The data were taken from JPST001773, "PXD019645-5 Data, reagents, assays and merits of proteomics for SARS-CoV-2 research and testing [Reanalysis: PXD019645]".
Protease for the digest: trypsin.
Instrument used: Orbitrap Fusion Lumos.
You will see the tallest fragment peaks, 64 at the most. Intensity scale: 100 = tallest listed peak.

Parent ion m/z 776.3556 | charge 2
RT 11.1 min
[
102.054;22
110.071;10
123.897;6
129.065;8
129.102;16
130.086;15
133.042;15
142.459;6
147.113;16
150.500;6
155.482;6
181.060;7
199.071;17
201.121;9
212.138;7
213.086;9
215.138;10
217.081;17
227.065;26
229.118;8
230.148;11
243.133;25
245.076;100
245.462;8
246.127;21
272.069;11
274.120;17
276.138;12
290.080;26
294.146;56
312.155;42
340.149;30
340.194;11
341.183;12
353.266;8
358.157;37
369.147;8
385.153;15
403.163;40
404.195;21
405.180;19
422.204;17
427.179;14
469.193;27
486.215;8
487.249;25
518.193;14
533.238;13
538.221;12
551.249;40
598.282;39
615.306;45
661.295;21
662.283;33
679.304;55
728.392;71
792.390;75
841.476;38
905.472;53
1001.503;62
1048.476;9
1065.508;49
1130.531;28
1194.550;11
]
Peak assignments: a1 at 102.054, y1-H2O at 129.102, y1-NH3 at 130.086, imm. C(cam) at 133.042, y1 at 147.113, DL-CO internal at 201.121, LE-CO internal at 215.138, a2 at 217.081, b2-H2O at 227.065, DL internal at 229.118, y2-CH4SO at 230.148, LE internal at 243.133, b2 at 245.076, C[Carbamidomethyl]L-CO internal at 246.127, EC[Carbamidomethyl]-H2O internal at 272.069, C[Carbamidomethyl]L internal at 274.120, y2-H2O at 276.138, EC[Carbamidomethyl] internal at 290.080, y2 at 294.146, b3-H2O at 340.149, b3 at 358.157, LEC[Carbamidomethyl]-H2O internal at 385.153, LEC[Carbamidomethyl] internal at 403.163, y3-H2O at 404.195, y3-NH3 at 405.180, y3 at 422.204, b4-H2O at 469.193, y4-CH4SO at 487.249, DLEC[Carbamidomethyl] internal at 518.193, y4-H2O at 533.238, y4 at 551.249, y5-CH4SO at 615.306, y5-H2O at 661.295, y5-NH3 at 662.283, y5 at 679.304, y6-CH4SO at 728.392, y6 at 792.390, y7-CH4SO at 841.476, y7 at 905.472, y8-CH4SO at 1001.503, y8-NH3 at 1048.476, y8 at 1065.508, y9 at 1194.550
Hits: {"EDLEC[Carbamidomethyl]LIQEQM[Oxidation]K": "99%"}
Chemical formula: C63H106N16O25S2; Error: +0.6 ppm; Matched intensity: 82%; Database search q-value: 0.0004; Measured neutral mass: 1550.697 Da